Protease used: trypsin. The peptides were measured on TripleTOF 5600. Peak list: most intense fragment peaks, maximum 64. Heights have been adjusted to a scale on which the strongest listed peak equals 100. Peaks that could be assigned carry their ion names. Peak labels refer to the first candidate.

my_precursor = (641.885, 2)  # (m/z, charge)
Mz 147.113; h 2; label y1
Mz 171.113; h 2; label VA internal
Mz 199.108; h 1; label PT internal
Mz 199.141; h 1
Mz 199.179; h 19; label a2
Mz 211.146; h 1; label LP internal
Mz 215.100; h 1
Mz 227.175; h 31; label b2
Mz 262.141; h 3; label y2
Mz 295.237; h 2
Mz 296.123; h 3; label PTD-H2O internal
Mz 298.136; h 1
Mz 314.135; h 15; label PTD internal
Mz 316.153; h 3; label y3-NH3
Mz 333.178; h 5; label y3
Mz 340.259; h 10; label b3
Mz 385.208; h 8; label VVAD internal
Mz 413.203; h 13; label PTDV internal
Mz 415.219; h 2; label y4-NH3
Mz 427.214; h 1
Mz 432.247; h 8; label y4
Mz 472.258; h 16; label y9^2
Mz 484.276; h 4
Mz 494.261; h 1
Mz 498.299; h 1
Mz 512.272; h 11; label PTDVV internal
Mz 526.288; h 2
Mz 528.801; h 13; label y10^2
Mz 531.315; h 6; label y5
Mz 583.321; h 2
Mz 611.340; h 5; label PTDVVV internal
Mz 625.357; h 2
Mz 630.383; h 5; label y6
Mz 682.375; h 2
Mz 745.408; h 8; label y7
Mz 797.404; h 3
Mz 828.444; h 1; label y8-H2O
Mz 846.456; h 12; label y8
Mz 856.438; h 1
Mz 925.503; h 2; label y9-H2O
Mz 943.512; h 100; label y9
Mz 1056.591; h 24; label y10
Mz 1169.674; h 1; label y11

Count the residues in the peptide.
A total of 12 residues.

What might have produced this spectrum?
LLLPTDVVVADK [99%]

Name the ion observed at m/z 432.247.
The peak at m/z 432.247 is y4: the last 4 residues (VADK), charge 1+.

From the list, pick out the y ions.
y1, y2, y3, y4, y5, y6, y7, y8, y9, y10 and y11.

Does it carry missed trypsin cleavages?
There are none.